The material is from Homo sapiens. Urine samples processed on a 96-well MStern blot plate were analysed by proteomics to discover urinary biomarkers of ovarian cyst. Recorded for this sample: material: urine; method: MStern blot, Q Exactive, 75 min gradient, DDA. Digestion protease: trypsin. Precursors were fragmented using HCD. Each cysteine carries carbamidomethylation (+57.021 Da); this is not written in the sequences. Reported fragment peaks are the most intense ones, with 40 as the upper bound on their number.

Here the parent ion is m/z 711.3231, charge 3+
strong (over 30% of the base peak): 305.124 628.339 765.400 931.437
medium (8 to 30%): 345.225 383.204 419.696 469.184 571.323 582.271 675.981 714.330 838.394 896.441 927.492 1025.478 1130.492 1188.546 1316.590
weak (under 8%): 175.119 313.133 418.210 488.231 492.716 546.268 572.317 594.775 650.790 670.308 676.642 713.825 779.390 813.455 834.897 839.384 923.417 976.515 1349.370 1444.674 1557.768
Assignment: [Acetyl]-M[Oxidation]CPQLQQYEMHGPEGLR, fairly high, 90%
Modifications: acetylation on the N-terminus and oxidation on M1
Molecular formula: C89H138N26O29S3
Calculated mass: 2130.9285 Da
Precursor error: +8.9 ppm
From protein: Alpha-2-macroglobulin (A2M, P01023)
Organism: Homo sapiens
Order not shown by the fragments: M1-Q4, P13-E14, G15-L16
Assigned peaks: 175.119 -> y1, 345.225 -> y3, 571.323 -> y5, 628.339 -> y6, 765.400 -> y7, 383.204 -> y7^2+, 896.441 -> y8, 1025.478 -> y9, 1188.546 -> y10, 594.775 -> y10^2+, 1316.590 -> y11, 1444.674 -> y12, 1557.768 -> y13, 779.390 -> y13^2+, 713.825 -> y12-18^2+, 714.330 -> y12-17^2+, 834.897 -> y14-17^2+